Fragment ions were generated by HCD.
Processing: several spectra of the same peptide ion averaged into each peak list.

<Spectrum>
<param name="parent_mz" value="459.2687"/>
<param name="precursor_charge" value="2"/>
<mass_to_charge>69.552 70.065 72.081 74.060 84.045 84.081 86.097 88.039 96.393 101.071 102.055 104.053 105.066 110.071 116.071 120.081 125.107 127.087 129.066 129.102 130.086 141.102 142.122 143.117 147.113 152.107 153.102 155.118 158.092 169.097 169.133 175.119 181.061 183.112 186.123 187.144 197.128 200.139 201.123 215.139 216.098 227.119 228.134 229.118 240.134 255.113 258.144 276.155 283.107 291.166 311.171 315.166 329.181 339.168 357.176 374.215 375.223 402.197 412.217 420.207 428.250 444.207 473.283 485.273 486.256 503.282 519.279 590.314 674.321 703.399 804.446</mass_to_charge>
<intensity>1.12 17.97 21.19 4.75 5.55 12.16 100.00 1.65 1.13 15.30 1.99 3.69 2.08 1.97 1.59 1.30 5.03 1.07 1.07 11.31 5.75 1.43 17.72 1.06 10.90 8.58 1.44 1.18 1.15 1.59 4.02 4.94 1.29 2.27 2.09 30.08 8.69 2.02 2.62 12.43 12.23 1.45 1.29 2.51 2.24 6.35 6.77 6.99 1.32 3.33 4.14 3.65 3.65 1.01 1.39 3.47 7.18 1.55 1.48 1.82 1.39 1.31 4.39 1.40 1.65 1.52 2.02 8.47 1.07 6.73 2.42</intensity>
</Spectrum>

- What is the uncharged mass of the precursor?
  Evaluating 2 × (m/z − 1.00728) gives 916.523 Da.

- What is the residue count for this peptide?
  Length: 8 residues.

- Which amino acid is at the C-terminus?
  Lysine (K)

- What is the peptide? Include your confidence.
  LTLSQVEK
Reliability: confident
Alternatives: none

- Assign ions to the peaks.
  72.081 -> Imm-V | 74.060 -> Imm-T | 84.045 -> Imm-E-H2O | 84.081 -> Imm-K-NH3 | 86.097 -> Imm-L/I | 101.071 -> Imm-Q | 102.055 -> Imm-E | 129.102 -> y1-H2O | 130.086 -> y1-NH3 | 147.113 -> y1 | 183.112 -> internal-LS-H2O | 187.144 -> a2 | 197.128 -> b2-H2O | 200.139 -> internal-QV-CO | 201.123 -> internal-LS | 215.139 -> b2 | 216.098 -> internal-SQ | 228.134 -> internal-QV | 229.118 -> internal-VE | 258.144 -> y2-H2O | 276.155 -> y2 | 311.171 -> internal-LSQ-H2O | 315.166 -> internal-SQV | 329.181 -> internal-LSQ | 339.168 -> internal-QVE-H2O | 357.176 -> internal-QVE | 375.223 -> y3 | 428.250 -> internal-LSQV | 444.207 -> internal-SQVE | 485.273 -> y4-H2O | 486.256 -> y4-NH3 | 503.282 -> y4 | 590.314 -> y5 | 703.399 -> y6 | 804.446 -> y7

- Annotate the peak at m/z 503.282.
  mz=503.282; ion=y4; description=the last 4 residues (QVEK), charge 1+

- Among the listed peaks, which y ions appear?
  y1, y2, y3, y4, y5, y6 and y7.